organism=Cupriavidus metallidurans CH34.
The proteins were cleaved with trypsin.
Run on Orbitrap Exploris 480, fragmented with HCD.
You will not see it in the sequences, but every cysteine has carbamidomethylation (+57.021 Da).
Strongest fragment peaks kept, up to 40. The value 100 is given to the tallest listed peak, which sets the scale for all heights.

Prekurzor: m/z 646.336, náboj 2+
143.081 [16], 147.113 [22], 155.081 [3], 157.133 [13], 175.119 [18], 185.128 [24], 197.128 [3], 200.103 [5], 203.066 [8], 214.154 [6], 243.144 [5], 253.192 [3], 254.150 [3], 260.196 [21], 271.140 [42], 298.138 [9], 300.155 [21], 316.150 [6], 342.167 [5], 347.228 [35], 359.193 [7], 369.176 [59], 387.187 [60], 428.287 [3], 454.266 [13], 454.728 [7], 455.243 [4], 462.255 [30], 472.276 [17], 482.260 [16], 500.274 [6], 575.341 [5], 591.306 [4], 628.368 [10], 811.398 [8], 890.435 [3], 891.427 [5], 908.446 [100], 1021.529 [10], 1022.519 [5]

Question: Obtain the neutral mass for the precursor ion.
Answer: Subtract 1.00728 from the m/z and multiply the result by 2: 1290.657 Da.

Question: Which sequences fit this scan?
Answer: AAQLPGYTLSDR (0.99)

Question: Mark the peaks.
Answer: 908.446 y8, 369.176 y6-NH3 2+, 271.140 b3, 175.119 y1, 143.081 b2, 1021.529 y9, 298.138 int(LSD-H2O), 811.398 y7, 203.066 int(SD), 454.728 y8 2+, 316.150 int(LSD), 243.144 a3, 200.103 int(AQ), 891.427 y8-NH3, 591.306 y5, 890.435 y8-H2O, 155.081 int(PG)

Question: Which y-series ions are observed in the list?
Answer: y1, y5, y7, y8 and y9.